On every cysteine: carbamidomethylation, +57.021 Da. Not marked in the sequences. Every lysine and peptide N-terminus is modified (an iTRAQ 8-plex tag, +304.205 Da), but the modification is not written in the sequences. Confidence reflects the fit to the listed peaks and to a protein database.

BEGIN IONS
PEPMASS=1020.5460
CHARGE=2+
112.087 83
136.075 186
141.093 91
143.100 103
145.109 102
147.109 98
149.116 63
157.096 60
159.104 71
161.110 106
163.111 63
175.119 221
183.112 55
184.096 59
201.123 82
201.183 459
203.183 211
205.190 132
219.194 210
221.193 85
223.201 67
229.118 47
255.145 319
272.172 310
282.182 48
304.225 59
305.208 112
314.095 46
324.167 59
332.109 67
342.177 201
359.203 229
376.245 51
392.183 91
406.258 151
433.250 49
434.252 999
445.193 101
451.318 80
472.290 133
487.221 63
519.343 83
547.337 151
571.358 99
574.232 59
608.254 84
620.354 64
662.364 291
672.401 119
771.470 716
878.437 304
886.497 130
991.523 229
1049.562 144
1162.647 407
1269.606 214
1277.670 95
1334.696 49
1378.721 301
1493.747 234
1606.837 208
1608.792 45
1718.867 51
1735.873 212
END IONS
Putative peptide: EIDTDLYDVTVISPR
Chance of being right: 99%
Modified residues: only the fixed ones
Calculated monoisotopic mass: 2039.0730 Da
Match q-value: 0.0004
Species: Phaeodactylum tricornutum
Measured neutral mass: 2039.077 Da
Peak labels: y1 +R (175.119), y2 +P (272.172), y3 +S (359.203), y4 +I (472.290), y5 +V (571.358), y6 +T (672.401), y7 +V (771.470), y8 +D (886.497), y9 +Y (1049.562), y10 +L (1162.647), y11 +D (1277.670), y12 +T (1378.721), y13 +D (1493.747), y14 +I (1606.837), b1 +E (434.252), b2 +I (547.337), b3 +D (662.364), b5 +TD (878.437), b6 +L (991.523), b8 +YD (1269.606), y2-NH3 (255.145), y3-NH3 (342.177), a1 (406.258), a2 (519.343), internal VT-H2O (183.112), internal VT (201.123), internal ID (229.118), internal DTD-H2O (314.095), internal DTD (332.109), internal DLY (392.183), internal IDTD (445.193), imm. R-NH3 (112.087), imm. Y (136.075)

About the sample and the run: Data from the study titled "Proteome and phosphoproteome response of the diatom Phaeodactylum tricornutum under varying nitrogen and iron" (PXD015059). Taxonomy: Phaeodactylum tricornutum. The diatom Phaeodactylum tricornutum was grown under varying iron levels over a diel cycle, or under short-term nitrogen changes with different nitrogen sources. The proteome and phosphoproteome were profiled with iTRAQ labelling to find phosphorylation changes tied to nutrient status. Protein cleavage by trypsin. Spectra from LTQ Orbitrap Velos.